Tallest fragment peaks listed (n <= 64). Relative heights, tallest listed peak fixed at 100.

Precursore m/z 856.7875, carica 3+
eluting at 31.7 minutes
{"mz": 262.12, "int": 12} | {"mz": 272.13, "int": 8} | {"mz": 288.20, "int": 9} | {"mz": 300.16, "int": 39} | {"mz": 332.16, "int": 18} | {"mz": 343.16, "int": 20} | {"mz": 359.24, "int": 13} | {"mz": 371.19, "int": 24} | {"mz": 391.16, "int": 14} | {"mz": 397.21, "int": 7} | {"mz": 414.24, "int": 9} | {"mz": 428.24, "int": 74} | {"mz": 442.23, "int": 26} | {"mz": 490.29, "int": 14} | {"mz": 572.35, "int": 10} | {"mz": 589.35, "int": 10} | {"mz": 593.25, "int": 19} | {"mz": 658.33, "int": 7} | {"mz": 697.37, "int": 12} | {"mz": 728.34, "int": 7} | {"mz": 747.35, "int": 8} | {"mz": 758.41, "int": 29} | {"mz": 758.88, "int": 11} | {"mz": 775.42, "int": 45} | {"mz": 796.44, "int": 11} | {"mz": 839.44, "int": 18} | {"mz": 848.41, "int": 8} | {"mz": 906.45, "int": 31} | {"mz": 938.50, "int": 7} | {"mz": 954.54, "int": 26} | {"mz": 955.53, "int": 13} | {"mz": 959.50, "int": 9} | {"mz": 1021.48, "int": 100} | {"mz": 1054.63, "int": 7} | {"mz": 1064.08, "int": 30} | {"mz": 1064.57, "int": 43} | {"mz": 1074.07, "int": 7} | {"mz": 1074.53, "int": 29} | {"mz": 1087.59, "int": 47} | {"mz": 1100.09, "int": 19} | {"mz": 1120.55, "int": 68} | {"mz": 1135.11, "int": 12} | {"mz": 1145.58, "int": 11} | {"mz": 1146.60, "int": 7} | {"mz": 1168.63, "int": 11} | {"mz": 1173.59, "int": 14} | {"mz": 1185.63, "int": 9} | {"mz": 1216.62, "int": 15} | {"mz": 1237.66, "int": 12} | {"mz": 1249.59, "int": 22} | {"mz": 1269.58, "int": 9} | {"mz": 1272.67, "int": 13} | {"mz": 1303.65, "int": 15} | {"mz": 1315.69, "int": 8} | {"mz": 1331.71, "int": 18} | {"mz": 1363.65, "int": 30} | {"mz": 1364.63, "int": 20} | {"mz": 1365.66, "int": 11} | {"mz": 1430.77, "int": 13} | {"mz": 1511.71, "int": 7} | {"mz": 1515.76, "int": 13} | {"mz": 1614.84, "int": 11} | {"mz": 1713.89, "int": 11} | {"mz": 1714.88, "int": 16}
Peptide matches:
  AEVAAPVYSHLVYDVVPGEAQVVR [0.90]
Error: +0.9 ppm; Intensity explained: 32%; Backbone bonds with an ion: 11 of 23; Source protein: Pantothenate kinase (coaA, Q1D9X8); Position in protein: 168-191; Residues whose order the peaks leave open: A1-V3, P6-L11, G18-E19, A20-R24
Interpreted peaks:
{"mz": 262.12, "int": 12} unknown | {"mz": 272.13, "int": 8} unknown | {"mz": 288.20, "int": 9} unknown | {"mz": 300.16, "int": 39} b_3 | {"mz": 332.16, "int": 18} unknown | {"mz": 343.16, "int": 20} unknown | {"mz": 359.24, "int": 13} unknown | {"mz": 371.19, "int": 24} b_4 | {"mz": 391.16, "int": 14} unknown | {"mz": 397.21, "int": 7} unknown | {"mz": 414.24, "int": 9} a_5 | {"mz": 428.24, "int": 74} y_8 2+ | {"mz": 442.23, "int": 26} b_5 | {"mz": 490.29, "int": 14} unknown | {"mz": 572.35, "int": 10} y_5 | {"mz": 589.35, "int": 10} unknown | {"mz": 593.25, "int": 19} unknown | {"mz": 658.33, "int": 7} unknown | {"mz": 697.37, "int": 12} PVYSHL internal | {"mz": 728.34, "int": 7} unknown | {"mz": 747.35, "int": 8} unknown | {"mz": 758.41, "int": 29} y_7 | {"mz": 758.88, "int": 11} unknown | {"mz": 775.42, "int": 45} unknown | {"mz": 796.44, "int": 11} unknown | {"mz": 839.44, "int": 18} unknown | {"mz": 848.41, "int": 8} unknown | {"mz": 906.45, "int": 31} unknown | {"mz": 938.50, "int": 7} unknown | {"mz": 954.54, "int": 26} y_9 | {"mz": 955.53, "int": 13} unknown | {"mz": 959.50, "int": 9} unknown | {"mz": 1021.48, "int": 100} unknown | {"mz": 1054.63, "int": 7} unknown | {"mz": 1064.08, "int": 30} y_19 2+ | {"mz": 1064.57, "int": 43} unknown | {"mz": 1074.07, "int": 7} unknown | {"mz": 1074.53, "int": 29} unknown | {"mz": 1087.59, "int": 47} unknown | {"mz": 1100.09, "int": 19} unknown | {"mz": 1120.55, "int": 68} unknown | {"mz": 1135.11, "int": 12} y_21 2+ | {"mz": 1145.58, "int": 11} unknown | {"mz": 1146.60, "int": 7} unknown | {"mz": 1168.63, "int": 11} y_11 | {"mz": 1173.59, "int": 14} unknown | {"mz": 1185.63, "int": 9} unknown | {"mz": 1216.62, "int": 15} unknown | {"mz": 1237.66, "int": 12} b_12 | {"mz": 1249.59, "int": 22} unknown | {"mz": 1269.58, "int": 9} unknown | {"mz": 1272.67, "int": 13} unknown | {"mz": 1303.65, "int": 15} unknown | {"mz": 1315.69, "int": 8} unknown | {"mz": 1331.71, "int": 18} y_12 | {"mz": 1363.65, "int": 30} unknown | {"mz": 1364.63, "int": 20} unknown | {"mz": 1365.66, "int": 11} unknown | {"mz": 1430.77, "int": 13} y_13 | {"mz": 1511.71, "int": 7} unknown | {"mz": 1515.76, "int": 13} b_14 | {"mz": 1614.84, "int": 11} b_15 | {"mz": 1713.89, "int": 11} b_16 | {"mz": 1714.88, "int": 16} b_16 isotope

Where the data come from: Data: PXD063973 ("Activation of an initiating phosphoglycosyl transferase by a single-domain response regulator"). Origin (species): Myxococcus xanthus DK 1622. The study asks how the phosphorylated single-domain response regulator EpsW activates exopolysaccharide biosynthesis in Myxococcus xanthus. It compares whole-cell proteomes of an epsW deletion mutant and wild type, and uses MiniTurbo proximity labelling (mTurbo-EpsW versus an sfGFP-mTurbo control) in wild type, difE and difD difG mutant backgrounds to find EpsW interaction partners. Conditions of this sample: strain: DK1622 background; material: cells. Peptides were generated by digestion with trypsin. Instrument and fragmentation method: Orbitrap Exploris 480, HCD.